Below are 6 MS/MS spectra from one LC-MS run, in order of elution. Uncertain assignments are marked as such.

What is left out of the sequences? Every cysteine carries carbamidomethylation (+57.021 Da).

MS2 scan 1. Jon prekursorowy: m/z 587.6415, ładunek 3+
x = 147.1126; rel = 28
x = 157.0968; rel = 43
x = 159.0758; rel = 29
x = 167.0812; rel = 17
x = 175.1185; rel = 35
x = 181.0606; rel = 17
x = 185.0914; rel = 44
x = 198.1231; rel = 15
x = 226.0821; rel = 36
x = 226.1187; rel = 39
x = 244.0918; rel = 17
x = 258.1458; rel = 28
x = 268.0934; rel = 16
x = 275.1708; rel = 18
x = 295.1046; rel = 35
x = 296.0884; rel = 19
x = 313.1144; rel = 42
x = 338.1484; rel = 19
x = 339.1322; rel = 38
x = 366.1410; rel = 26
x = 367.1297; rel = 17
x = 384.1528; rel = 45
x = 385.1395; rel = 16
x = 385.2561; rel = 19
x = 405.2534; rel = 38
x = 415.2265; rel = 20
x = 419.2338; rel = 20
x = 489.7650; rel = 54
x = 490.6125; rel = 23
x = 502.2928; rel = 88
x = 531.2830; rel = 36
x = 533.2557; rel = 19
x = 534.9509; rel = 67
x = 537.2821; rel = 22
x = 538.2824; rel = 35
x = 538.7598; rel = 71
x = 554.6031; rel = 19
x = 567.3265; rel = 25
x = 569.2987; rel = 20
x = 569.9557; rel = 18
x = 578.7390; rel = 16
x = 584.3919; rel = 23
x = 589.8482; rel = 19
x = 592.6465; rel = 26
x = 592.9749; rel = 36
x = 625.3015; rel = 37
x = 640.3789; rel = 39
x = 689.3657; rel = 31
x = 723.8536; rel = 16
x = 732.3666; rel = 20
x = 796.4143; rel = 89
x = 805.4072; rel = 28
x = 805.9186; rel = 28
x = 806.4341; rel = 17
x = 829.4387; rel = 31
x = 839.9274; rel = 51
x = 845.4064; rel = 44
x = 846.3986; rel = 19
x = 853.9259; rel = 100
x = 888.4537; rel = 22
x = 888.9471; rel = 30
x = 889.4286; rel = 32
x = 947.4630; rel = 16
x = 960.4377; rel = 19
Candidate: ASPQTTKAS(+79.97)PQAKPLR [leaning, 80%]; ASPQTT(+79.97)KASPQAKPLR [doubtful, 10%]
Same sequence; the site is what is uncertain.
Ions assigned under the best match:
x = 147.1126; rel = 28; assignment = unassigned
x = 157.0968; rel = 43; assignment = unassigned
x = 159.0758; rel = 29; assignment = b2
x = 167.0812; rel = 17; assignment = unassigned
x = 175.1185; rel = 35; assignment = y1
x = 181.0606; rel = 17; assignment = unassigned
x = 185.0914; rel = 44; assignment = unassigned
x = 198.1231; rel = 15; assignment = unassigned
x = 226.0821; rel = 36; assignment = unassigned
x = 226.1187; rel = 39; assignment = unassigned
x = 244.0918; rel = 17; assignment = unassigned
x = 258.1458; rel = 28; assignment = unassigned
x = 268.0934; rel = 16; assignment = unassigned
x = 275.1708; rel = 18; assignment = unassigned
x = 295.1046; rel = 35; assignment = unassigned
x = 296.0884; rel = 19; assignment = unassigned
x = 313.1144; rel = 42; assignment = unassigned
x = 338.1484; rel = 19; assignment = unassigned
x = 339.1322; rel = 38; assignment = unassigned
x = 366.1410; rel = 26; assignment = unassigned
x = 367.1297; rel = 17; assignment = unassigned
x = 384.1528; rel = 45; assignment = unassigned
x = 385.1395; rel = 16; assignment = unassigned
x = 385.2561; rel = 19; assignment = y3
x = 405.2534; rel = 38; assignment = y7^2
x = 415.2265; rel = 20; assignment = unassigned
x = 419.2338; rel = 20; assignment = unassigned
x = 489.7650; rel = 54; assignment = unassigned
x = 490.6125; rel = 23; assignment = unassigned
x = 502.2928; rel = 88; assignment = unassigned
x = 531.2830; rel = 36; assignment = unassigned
x = 533.2557; rel = 19; assignment = unassigned
x = 534.9509; rel = 67; assignment = y14^3
x = 537.2821; rel = 22; assignment = unassigned
x = 538.2824; rel = 35; assignment = unassigned
x = 538.7598; rel = 71; assignment = unassigned
x = 554.6031; rel = 19; assignment = unassigned
x = 567.3265; rel = 25; assignment = unassigned
x = 569.2987; rel = 20; assignment = unassigned
x = 569.9557; rel = 18; assignment = unassigned
x = 578.7390; rel = 16; assignment = unassigned
x = 584.3919; rel = 23; assignment = y5
x = 589.8482; rel = 19; assignment = y11-H3PO4^2
x = 592.6465; rel = 26; assignment = unassigned
x = 592.9749; rel = 36; assignment = unassigned
x = 625.3015; rel = 37; assignment = unassigned
x = 640.3789; rel = 39; assignment = y12-H3PO4^2
x = 689.3657; rel = 31; assignment = y12^2
x = 723.8536; rel = 16; assignment = unassigned
x = 732.3666; rel = 20; assignment = unassigned
x = 796.4143; rel = 89; assignment = unassigned
x = 805.4072; rel = 28; assignment = unassigned
x = 805.9186; rel = 28; assignment = unassigned
x = 806.4341; rel = 17; assignment = unassigned
x = 829.4387; rel = 31; assignment = unassigned
x = 839.9274; rel = 51; assignment = unassigned
x = 845.4064; rel = 44; assignment = unassigned
x = 846.3986; rel = 19; assignment = unassigned
x = 853.9259; rel = 100; assignment = unassigned
x = 888.4537; rel = 22; assignment = unassigned
x = 888.9471; rel = 30; assignment = unassigned
x = 889.4286; rel = 32; assignment = unassigned
x = 947.4630; rel = 16; assignment = unassigned
x = 960.4377; rel = 19; assignment = unassigned

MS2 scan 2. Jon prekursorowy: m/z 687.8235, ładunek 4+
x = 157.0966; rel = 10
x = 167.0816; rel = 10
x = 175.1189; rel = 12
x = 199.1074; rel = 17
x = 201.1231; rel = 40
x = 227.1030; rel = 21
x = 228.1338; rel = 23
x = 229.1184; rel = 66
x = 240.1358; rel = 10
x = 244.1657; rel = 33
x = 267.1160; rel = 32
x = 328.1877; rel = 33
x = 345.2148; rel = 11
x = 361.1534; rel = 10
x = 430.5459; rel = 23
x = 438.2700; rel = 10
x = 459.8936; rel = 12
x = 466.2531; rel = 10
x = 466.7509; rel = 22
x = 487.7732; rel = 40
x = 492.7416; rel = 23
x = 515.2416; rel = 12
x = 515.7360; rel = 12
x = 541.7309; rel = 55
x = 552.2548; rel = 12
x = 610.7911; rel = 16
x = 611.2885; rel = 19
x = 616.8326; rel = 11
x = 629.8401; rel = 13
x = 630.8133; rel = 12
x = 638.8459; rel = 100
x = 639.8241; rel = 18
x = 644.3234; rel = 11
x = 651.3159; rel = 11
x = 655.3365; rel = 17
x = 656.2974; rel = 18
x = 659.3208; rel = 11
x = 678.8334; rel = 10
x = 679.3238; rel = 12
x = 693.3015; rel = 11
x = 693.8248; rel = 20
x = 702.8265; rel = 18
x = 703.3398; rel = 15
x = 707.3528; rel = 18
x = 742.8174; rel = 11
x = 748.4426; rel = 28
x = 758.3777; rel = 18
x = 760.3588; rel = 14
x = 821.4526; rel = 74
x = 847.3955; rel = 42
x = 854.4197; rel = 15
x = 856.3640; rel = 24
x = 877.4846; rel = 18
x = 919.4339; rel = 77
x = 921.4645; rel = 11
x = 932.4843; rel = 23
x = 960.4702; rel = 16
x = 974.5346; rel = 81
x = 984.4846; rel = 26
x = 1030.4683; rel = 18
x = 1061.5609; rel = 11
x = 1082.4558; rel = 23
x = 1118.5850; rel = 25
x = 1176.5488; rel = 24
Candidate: ANQHTVKEDAGS(+79.97)PSQGSPETMQLKK [fairly confident, 85%]; none of these [doubtful, 15%]
Modifications: phosphorylation on S12
Molecular formula: C110H183N34O44PS
Stretches of unproven order: A1-T5, K7-Q15, T20-K25
Ions assigned:
x = 157.0966; rel = 10; assignment = unassigned
x = 167.0816; rel = 10; assignment = unassigned
x = 175.1189; rel = 12; assignment = unassigned
x = 199.1074; rel = 17; assignment = unassigned
x = 201.1231; rel = 40; assignment = unassigned
x = 227.1030; rel = 21; assignment = unassigned
x = 228.1338; rel = 23; assignment = unassigned
x = 229.1184; rel = 66; assignment = unassigned
x = 240.1358; rel = 10; assignment = unassigned
x = 244.1657; rel = 33; assignment = unassigned
x = 267.1160; rel = 32; assignment = unassigned
x = 328.1877; rel = 33; assignment = unassigned
x = 345.2148; rel = 11; assignment = unassigned
x = 361.1534; rel = 10; assignment = unassigned
x = 430.5459; rel = 23; assignment = unassigned
x = 438.2700; rel = 10; assignment = unassigned
x = 459.8936; rel = 12; assignment = unassigned
x = 466.2531; rel = 10; assignment = unassigned
x = 466.7509; rel = 22; assignment = unassigned
x = 487.7732; rel = 40; assignment = y8^2
x = 492.7416; rel = 23; assignment = unassigned
x = 515.2416; rel = 12; assignment = unassigned
x = 515.7360; rel = 12; assignment = unassigned
x = 541.7309; rel = 55; assignment = unassigned
x = 552.2548; rel = 12; assignment = b5
x = 610.7911; rel = 16; assignment = b12-H3PO4^2
x = 611.2885; rel = 19; assignment = b12-H3PO4^2+i
x = 616.8326; rel = 11; assignment = unassigned
x = 629.8401; rel = 13; assignment = unassigned
x = 630.8133; rel = 12; assignment = unassigned
x = 638.8459; rel = 100; assignment = unassigned
x = 639.8241; rel = 18; assignment = unassigned
x = 644.3234; rel = 11; assignment = unassigned
x = 651.3159; rel = 11; assignment = b6
x = 655.3365; rel = 17; assignment = unassigned
x = 656.2974; rel = 18; assignment = unassigned
x = 659.3208; rel = 11; assignment = b13-H3PO4^2
x = 678.8334; rel = 10; assignment = unassigned
x = 679.3238; rel = 12; assignment = unassigned
x = 693.3015; rel = 11; assignment = unassigned
x = 693.8248; rel = 20; assignment = unassigned
x = 702.8265; rel = 18; assignment = b14-H3PO4^2
x = 703.3398; rel = 15; assignment = unassigned
x = 707.3528; rel = 18; assignment = y13-NH3^2
x = 742.8174; rel = 11; assignment = b14-H2O^2
x = 748.4426; rel = 28; assignment = y6
x = 758.3777; rel = 18; assignment = unassigned
x = 760.3588; rel = 14; assignment = unassigned
x = 821.4526; rel = 74; assignment = unassigned
x = 847.3955; rel = 42; assignment = unassigned
x = 854.4197; rel = 15; assignment = unassigned
x = 856.3640; rel = 24; assignment = unassigned
x = 877.4846; rel = 18; assignment = y7
x = 919.4339; rel = 77; assignment = unassigned
x = 921.4645; rel = 11; assignment = unassigned
x = 932.4843; rel = 23; assignment = unassigned
x = 960.4702; rel = 16; assignment = unassigned
x = 974.5346; rel = 81; assignment = y8
x = 984.4846; rel = 26; assignment = unassigned
x = 1030.4683; rel = 18; assignment = unassigned
x = 1061.5609; rel = 11; assignment = y9
x = 1082.4558; rel = 23; assignment = unassigned
x = 1118.5850; rel = 25; assignment = y10
x = 1176.5488; rel = 24; assignment = unassigned

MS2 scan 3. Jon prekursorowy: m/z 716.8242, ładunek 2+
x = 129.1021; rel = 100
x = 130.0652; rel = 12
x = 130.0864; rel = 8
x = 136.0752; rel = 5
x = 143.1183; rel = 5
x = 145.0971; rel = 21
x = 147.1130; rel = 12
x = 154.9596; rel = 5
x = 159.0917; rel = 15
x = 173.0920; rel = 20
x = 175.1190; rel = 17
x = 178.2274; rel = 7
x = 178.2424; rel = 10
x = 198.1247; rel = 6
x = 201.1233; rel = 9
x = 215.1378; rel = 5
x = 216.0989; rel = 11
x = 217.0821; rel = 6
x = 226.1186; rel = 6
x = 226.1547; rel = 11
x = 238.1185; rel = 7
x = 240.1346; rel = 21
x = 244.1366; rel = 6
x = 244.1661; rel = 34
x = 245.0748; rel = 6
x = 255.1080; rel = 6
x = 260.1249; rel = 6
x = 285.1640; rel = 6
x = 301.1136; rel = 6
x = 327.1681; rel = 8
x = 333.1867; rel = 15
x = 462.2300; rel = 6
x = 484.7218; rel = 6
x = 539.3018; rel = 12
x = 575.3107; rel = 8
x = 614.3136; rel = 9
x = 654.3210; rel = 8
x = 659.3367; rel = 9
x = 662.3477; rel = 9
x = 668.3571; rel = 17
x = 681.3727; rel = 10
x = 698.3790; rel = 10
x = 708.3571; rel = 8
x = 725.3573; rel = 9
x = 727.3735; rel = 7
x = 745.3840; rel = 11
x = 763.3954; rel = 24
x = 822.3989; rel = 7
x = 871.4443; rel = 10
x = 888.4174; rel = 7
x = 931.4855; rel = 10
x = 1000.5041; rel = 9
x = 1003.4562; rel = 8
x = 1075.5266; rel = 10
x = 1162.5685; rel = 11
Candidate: TASGSS(+79.97)VTSLEGTR [fairly confident, 85%]; TASGS(+79.97)SVTSLEGTR [doubtful, 10%]
Same sequence; the site is what is uncertain.
Modifications: phosphorylation on S6
Molecular formula: C53H94N17O27P
Stretches of unproven order: T1-A2, G4-V7, G12-T13
Ions assigned under the best match:
x = 129.1021; rel = 100; assignment = unassigned
x = 130.0652; rel = 12; assignment = unassigned
x = 130.0864; rel = 8; assignment = unassigned
x = 136.0752; rel = 5; assignment = unassigned
x = 143.1183; rel = 5; assignment = unassigned
x = 145.0971; rel = 21; assignment = a2
x = 147.1130; rel = 12; assignment = unassigned
x = 154.9596; rel = 5; assignment = unassigned
x = 159.0917; rel = 15; assignment = unassigned
x = 173.0920; rel = 20; assignment = b2
x = 175.1190; rel = 17; assignment = y1
x = 178.2274; rel = 7; assignment = unassigned
x = 178.2424; rel = 10; assignment = unassigned
x = 198.1247; rel = 6; assignment = unassigned
x = 201.1233; rel = 9; assignment = unassigned
x = 215.1378; rel = 5; assignment = unassigned
x = 216.0989; rel = 11; assignment = int. ASG
x = 217.0821; rel = 6; assignment = unassigned
x = 226.1186; rel = 6; assignment = unassigned
x = 226.1547; rel = 11; assignment = unassigned
x = 238.1185; rel = 7; assignment = unassigned
x = 240.1346; rel = 21; assignment = unassigned
x = 244.1366; rel = 6; assignment = unassigned
x = 244.1661; rel = 34; assignment = unassigned
x = 245.0748; rel = 6; assignment = unassigned
x = 255.1080; rel = 6; assignment = unassigned
x = 260.1249; rel = 6; assignment = b3
x = 285.1640; rel = 6; assignment = unassigned
x = 301.1136; rel = 6; assignment = unassigned
x = 327.1681; rel = 8; assignment = unassigned
x = 333.1867; rel = 15; assignment = y3
x = 462.2300; rel = 6; assignment = y4
x = 484.7218; rel = 6; assignment = unassigned
x = 539.3018; rel = 12; assignment = unassigned
x = 575.3107; rel = 8; assignment = y5
x = 614.3136; rel = 9; assignment = unassigned
x = 654.3210; rel = 8; assignment = unassigned
x = 659.3367; rel = 9; assignment = unassigned
x = 662.3477; rel = 9; assignment = y6
x = 668.3571; rel = 17; assignment = unassigned
x = 681.3727; rel = 10; assignment = unassigned
x = 698.3790; rel = 10; assignment = unassigned
x = 708.3571; rel = 8; assignment = unassigned
x = 725.3573; rel = 9; assignment = unassigned
x = 727.3735; rel = 7; assignment = unassigned
x = 745.3840; rel = 11; assignment = y7-H2O
x = 763.3954; rel = 24; assignment = y7
x = 822.3989; rel = 7; assignment = unassigned
x = 871.4443; rel = 10; assignment = unassigned
x = 888.4174; rel = 7; assignment = unassigned
x = 931.4855; rel = 10; assignment = y9-H3PO4
x = 1000.5041; rel = 9; assignment = unassigned
x = 1003.4562; rel = 8; assignment = unassigned
x = 1075.5266; rel = 10; assignment = unassigned
x = 1162.5685; rel = 11; assignment = y12-H3PO4

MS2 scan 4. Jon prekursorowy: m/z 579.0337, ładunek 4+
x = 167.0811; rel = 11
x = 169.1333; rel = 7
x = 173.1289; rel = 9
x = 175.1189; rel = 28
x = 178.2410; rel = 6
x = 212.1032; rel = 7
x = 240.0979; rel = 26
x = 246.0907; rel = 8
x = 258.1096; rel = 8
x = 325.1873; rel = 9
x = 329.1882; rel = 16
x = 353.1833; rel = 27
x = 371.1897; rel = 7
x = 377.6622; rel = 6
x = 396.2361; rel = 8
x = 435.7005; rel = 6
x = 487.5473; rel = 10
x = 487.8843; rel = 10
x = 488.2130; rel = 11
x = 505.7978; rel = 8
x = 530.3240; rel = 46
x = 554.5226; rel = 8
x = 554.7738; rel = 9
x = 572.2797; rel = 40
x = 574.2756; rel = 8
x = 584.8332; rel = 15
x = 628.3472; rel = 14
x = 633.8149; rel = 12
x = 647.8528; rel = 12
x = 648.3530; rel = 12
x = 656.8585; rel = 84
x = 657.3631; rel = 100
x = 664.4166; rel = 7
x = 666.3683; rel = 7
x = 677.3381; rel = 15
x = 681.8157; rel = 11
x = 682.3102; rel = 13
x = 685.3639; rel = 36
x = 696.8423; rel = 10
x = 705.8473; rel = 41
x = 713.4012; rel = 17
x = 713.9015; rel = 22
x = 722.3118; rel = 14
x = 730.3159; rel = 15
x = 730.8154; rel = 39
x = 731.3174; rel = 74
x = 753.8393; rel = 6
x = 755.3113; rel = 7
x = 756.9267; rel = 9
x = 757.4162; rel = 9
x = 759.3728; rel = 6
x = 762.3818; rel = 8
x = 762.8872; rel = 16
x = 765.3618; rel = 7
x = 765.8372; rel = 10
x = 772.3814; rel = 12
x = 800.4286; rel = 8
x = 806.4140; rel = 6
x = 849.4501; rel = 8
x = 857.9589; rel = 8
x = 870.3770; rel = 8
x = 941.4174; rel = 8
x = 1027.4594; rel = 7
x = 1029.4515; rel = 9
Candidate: EQLMNSSLGSGTAS(+79.97)LRSNPKR [tentative, 50%]; EQLMNSSLGSGTASLRS(+79.97)NPKR [tentative, 40%]; EQLMNSSLGSGT(+79.97)ASLRSNPKR [doubtful, 5%]
Same sequence; the site is what is uncertain.
Ions assigned under the best match:
x = 167.0811; rel = 11; assignment = unassigned
x = 169.1333; rel = 7; assignment = unassigned
x = 173.1289; rel = 9; assignment = unassigned
x = 175.1189; rel = 28; assignment = y1
x = 178.2410; rel = 6; assignment = unassigned
x = 212.1032; rel = 7; assignment = unassigned
x = 240.0979; rel = 26; assignment = b2-H2O
x = 246.0907; rel = 8; assignment = unassigned
x = 258.1096; rel = 8; assignment = b2
x = 325.1873; rel = 9; assignment = unassigned
x = 329.1882; rel = 16; assignment = unassigned
x = 353.1833; rel = 27; assignment = b3-H2O
x = 371.1897; rel = 7; assignment = b3
x = 377.6622; rel = 6; assignment = unassigned
x = 396.2361; rel = 8; assignment = unassigned
x = 435.7005; rel = 6; assignment = unassigned
x = 487.5473; rel = 10; assignment = unassigned
x = 487.8843; rel = 10; assignment = unassigned
x = 488.2130; rel = 11; assignment = unassigned
x = 505.7978; rel = 8; assignment = y9-H3PO4^2
x = 530.3240; rel = 46; assignment = unassigned
x = 554.5226; rel = 8; assignment = unassigned
x = 554.7738; rel = 9; assignment = y9^2
x = 572.2797; rel = 40; assignment = unassigned
x = 574.2756; rel = 8; assignment = unassigned
x = 584.8332; rel = 15; assignment = y11-H3PO4^2
x = 628.3472; rel = 14; assignment = y12-H3PO4^2
x = 633.8149; rel = 12; assignment = y11^2
x = 647.8528; rel = 12; assignment = unassigned
x = 648.3530; rel = 12; assignment = unassigned
x = 656.8585; rel = 84; assignment = y13-H3PO4^2
x = 657.3631; rel = 100; assignment = y13-H3PO4^2+i
x = 664.4166; rel = 7; assignment = unassigned
x = 666.3683; rel = 7; assignment = unassigned
x = 677.3381; rel = 15; assignment = y12^2
x = 681.8157; rel = 11; assignment = unassigned
x = 682.3102; rel = 13; assignment = unassigned
x = 685.3639; rel = 36; assignment = unassigned
x = 696.8423; rel = 10; assignment = y13-H2O^2
x = 705.8473; rel = 41; assignment = y13^2
x = 713.4012; rel = 17; assignment = y14-H3PO4^2
x = 713.9015; rel = 22; assignment = y14-H3PO4^2+i
x = 722.3118; rel = 14; assignment = unassigned
x = 730.3159; rel = 15; assignment = unassigned
x = 730.8154; rel = 39; assignment = unassigned
x = 731.3174; rel = 74; assignment = unassigned
x = 753.8393; rel = 6; assignment = unassigned
x = 755.3113; rel = 7; assignment = unassigned
x = 756.9267; rel = 9; assignment = y15-H3PO4^2
x = 757.4162; rel = 9; assignment = unassigned
x = 759.3728; rel = 6; assignment = unassigned
x = 762.3818; rel = 8; assignment = y14^2
x = 762.8872; rel = 16; assignment = unassigned
x = 765.3618; rel = 7; assignment = unassigned
x = 765.8372; rel = 10; assignment = unassigned
x = 772.3814; rel = 12; assignment = unassigned
x = 800.4286; rel = 8; assignment = y16-H3PO4^2
x = 806.4140; rel = 6; assignment = unassigned
x = 849.4501; rel = 8; assignment = unassigned
x = 857.9589; rel = 8; assignment = unassigned
x = 870.3770; rel = 8; assignment = unassigned
x = 941.4174; rel = 8; assignment = unassigned
x = 1027.4594; rel = 7; assignment = unassigned
x = 1029.4515; rel = 9; assignment = b10-H2O

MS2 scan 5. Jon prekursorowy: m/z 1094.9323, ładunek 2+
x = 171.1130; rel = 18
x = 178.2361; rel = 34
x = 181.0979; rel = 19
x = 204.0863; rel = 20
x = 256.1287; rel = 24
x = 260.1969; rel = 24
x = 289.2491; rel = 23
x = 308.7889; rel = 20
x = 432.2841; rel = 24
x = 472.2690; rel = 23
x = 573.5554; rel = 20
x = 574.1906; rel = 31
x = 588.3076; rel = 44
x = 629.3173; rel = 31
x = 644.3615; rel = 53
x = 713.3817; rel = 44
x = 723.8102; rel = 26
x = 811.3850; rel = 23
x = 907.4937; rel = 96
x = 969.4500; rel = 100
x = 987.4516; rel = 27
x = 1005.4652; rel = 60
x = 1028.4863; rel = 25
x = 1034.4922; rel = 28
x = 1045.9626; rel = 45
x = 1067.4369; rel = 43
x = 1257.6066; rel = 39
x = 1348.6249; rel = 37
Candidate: NSSTGPTPDCS(+79.97)PPS(+79.97)PDTALK [tentative, 45%]; NSSTGPT(+79.97)PDCSPPS(+79.97)PDTALK [doubtful, 15%]; NS(+79.97)STGPTPDCSPPS(+79.97)PDTALK [doubtful, 15%]; NSS(+79.97)TGPTPDCSPPS(+79.97)PDTALK [doubtful, 10%]; none of these [doubtful, 15%]
Same sequence; the site is what is uncertain.
Ions assigned under the best match:
x = 171.1130; rel = 18; assignment = unassigned
x = 178.2361; rel = 34; assignment = unassigned
x = 181.0979; rel = 19; assignment = unassigned
x = 204.0863; rel = 20; assignment = unassigned
x = 256.1287; rel = 24; assignment = int. TGP
x = 260.1969; rel = 24; assignment = y2
x = 289.2491; rel = 23; assignment = unassigned
x = 308.7889; rel = 20; assignment = unassigned
x = 432.2841; rel = 24; assignment = y4
x = 472.2690; rel = 23; assignment = unassigned
x = 573.5554; rel = 20; assignment = unassigned
x = 574.1906; rel = 31; assignment = int. PPS(+79.97)PD
x = 588.3076; rel = 44; assignment = unassigned
x = 629.3173; rel = 31; assignment = unassigned
x = 644.3615; rel = 53; assignment = y6
x = 713.3817; rel = 44; assignment = y7-H3PO4
x = 723.8102; rel = 26; assignment = y13-H3PO4^2
x = 811.3850; rel = 23; assignment = unassigned
x = 907.4937; rel = 96; assignment = y9-H3PO4
x = 969.4500; rel = 100; assignment = unassigned
x = 987.4516; rel = 27; assignment = y9-H2O
x = 1005.4652; rel = 60; assignment = y9
x = 1028.4863; rel = 25; assignment = unassigned
x = 1034.4922; rel = 28; assignment = unassigned
x = 1045.9626; rel = 45; assignment = unassigned
x = 1067.4369; rel = 43; assignment = unassigned
x = 1257.6066; rel = 39; assignment = unassigned
x = 1348.6249; rel = 37; assignment = unassigned

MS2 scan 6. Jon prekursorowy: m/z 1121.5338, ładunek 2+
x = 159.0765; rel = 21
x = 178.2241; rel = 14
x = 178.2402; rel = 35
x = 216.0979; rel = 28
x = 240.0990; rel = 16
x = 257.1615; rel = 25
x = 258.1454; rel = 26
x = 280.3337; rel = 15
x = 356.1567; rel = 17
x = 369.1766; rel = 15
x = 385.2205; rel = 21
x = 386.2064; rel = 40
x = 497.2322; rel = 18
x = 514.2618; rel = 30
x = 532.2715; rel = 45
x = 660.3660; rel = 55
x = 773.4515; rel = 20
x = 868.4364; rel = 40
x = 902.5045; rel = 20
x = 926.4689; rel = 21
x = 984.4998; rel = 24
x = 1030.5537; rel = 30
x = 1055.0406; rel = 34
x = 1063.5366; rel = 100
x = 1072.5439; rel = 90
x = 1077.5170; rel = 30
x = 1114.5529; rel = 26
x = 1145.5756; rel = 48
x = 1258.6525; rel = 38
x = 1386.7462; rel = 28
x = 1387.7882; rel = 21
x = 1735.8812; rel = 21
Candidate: SASQS(+79.97)SLDKLDQELKEQQK [doubtful, 35%]; SASQSS(+79.97)LDKLDQELKEQQK [doubtful, 35%]; SAS(+79.97)QSSLDKLDQELKEQQK [doubtful, 25%]
Same sequence; the site is what is uncertain.
Ions assigned under the best match:
x = 159.0765; rel = 21; assignment = b2
x = 178.2241; rel = 14; assignment = unassigned
x = 178.2402; rel = 35; assignment = unassigned
x = 216.0979; rel = 28; assignment = int. SQ
x = 240.0990; rel = 16; assignment = unassigned
x = 257.1615; rel = 25; assignment = y2-H2O
x = 258.1454; rel = 26; assignment = y2-NH3
x = 280.3337; rel = 15; assignment = unassigned
x = 356.1567; rel = 17; assignment = b4-H2O
x = 369.1766; rel = 15; assignment = unassigned
x = 385.2205; rel = 21; assignment = y3-H2O
x = 386.2064; rel = 40; assignment = y3-NH3
x = 497.2322; rel = 18; assignment = unassigned
x = 514.2618; rel = 30; assignment = y4-H2O
x = 532.2715; rel = 45; assignment = y4
x = 660.3660; rel = 55; assignment = y5
x = 773.4515; rel = 20; assignment = y6
x = 868.4364; rel = 40; assignment = unassigned
x = 902.5045; rel = 20; assignment = y7
x = 926.4689; rel = 21; assignment = unassigned
x = 984.4998; rel = 24; assignment = unassigned
x = 1030.5537; rel = 30; assignment = y8
x = 1055.0406; rel = 34; assignment = unassigned
x = 1063.5366; rel = 100; assignment = unassigned
x = 1072.5439; rel = 90; assignment = p-H3PO4^2
x = 1077.5170; rel = 30; assignment = unassigned
x = 1114.5529; rel = 26; assignment = unassigned
x = 1145.5756; rel = 48; assignment = y9
x = 1258.6525; rel = 38; assignment = y10
x = 1386.7462; rel = 28; assignment = y11
x = 1387.7882; rel = 21; assignment = unassigned
x = 1735.8812; rel = 21; assignment = unassigned

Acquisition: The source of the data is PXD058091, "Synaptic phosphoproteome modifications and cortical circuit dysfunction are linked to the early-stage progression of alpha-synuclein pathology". Taxonomy: Mus musculus. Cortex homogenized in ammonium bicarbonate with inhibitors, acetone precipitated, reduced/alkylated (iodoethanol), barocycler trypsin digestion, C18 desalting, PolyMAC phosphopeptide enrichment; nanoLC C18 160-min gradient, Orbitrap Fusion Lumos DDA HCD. Sample conditions: strain: C57; material: sensorimotor cortex homogenate; treatment: monomeric alpha-synuclein (control); time: 3 months post-injection; extract: phosphopeptide enrichment (PolyMAC). Digestion enzyme: trypsin. Acquisition: HCD on Orbitrap Fusion Lumos.